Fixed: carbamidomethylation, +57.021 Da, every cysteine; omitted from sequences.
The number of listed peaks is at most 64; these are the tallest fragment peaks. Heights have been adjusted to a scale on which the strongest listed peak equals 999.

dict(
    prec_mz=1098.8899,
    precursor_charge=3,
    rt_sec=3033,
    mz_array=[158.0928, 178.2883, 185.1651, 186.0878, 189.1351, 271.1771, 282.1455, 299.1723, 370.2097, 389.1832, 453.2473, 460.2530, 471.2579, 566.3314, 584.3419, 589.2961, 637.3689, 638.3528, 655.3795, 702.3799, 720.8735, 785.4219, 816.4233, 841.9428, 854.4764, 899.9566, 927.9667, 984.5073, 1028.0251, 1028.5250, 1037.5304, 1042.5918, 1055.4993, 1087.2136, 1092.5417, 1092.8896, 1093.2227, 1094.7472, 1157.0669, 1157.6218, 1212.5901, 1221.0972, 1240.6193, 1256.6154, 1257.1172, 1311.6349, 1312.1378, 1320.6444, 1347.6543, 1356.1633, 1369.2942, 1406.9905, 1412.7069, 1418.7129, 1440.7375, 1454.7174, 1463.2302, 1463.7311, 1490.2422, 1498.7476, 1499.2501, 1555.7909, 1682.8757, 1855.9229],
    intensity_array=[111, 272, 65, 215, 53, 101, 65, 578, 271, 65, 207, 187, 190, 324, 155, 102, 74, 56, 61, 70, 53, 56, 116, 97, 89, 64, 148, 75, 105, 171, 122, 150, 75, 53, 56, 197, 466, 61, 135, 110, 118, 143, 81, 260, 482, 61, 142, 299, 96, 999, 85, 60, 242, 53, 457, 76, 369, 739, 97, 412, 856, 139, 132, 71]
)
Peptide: NALATIAQAQEESLGDNKPADDLLNLEGVDR[Methyl]
Reliability: uncertain
Alternatives: NALATIAQAQEESLGDNKPADDLLNLEGVD[Methyl]R [uncertain]
The doubt is over which residue is modified.
Species: Escherichia coli
Fragment assignments for the leading candidate:
* 1356.1633 = y25(2+)
* 1499.2501 = y28(2+) 13C
* 1463.7311 = y27(2+) 13C
* 299.1723 = b3
* 1257.1172 = y23(2+) 13C
* 1093.2227 = precursor-NH3(3+)
* 1440.7375 = b14
* 1498.7476 = y28(2+)
* 1463.2302 = y27(2+)
* 566.3314 = b6-H2O
* 1320.6444 = y24(2+)
* 370.2097 = b4
* 1256.6154 = y23(2+)
* 1412.7069 = y26(2+)
* 186.0878 = b2
* 453.2473 = b5-H2O
* 1092.8896 = precursor-H2O(3+)
* 471.2579 = b5
* 460.2530 = y4
* 1028.5250 = y19(2+) 13C
* 584.3419 = b6
* 1042.5918 = y9
* 927.9667 = b18(2+)
* 1221.0972 = y22(2+)
* 1312.1378 = y24-NH3(2+)
* 1157.0669 = y21(2+)
* 1682.8757 = y15
* 1212.5901 = y22-NH3(2+)
* 816.4233 = y7
* 158.0928 = a2
* 1157.6218 = y10
* 1028.0251 = y19(2+)
* 589.2961 = y5
* 271.1771 = a3
* 1490.2422 = y28-NH3(2+)
* 841.9428 = y15(2+)
* 1347.6543 = y25-NH3(2+)
* 854.4764 = b9
* 1240.6193 = b12
* 1454.7174 = y27-NH3(2+)
* 984.5073 = y18(2+)
* 637.3689 = b7-H2O
* 702.3799 = y6
* 282.1455 = b3-NH3
* 655.3795 = b7
* 1311.6349 = y24-H2O(2+)
* 638.3528 = b7-NH3
* 1092.5417 = y20(2+)
* 720.8735 = y13(2+)
* 189.1351 = y1

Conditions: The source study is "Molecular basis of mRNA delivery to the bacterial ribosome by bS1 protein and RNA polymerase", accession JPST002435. The analysed material came from Escherichia coli. Sample conditions: fraction: peptide SEC fraction 5. For digestion, trypsin was used. Which instrument and fragmentation? Orbitrap Fusion Lumos and HCD.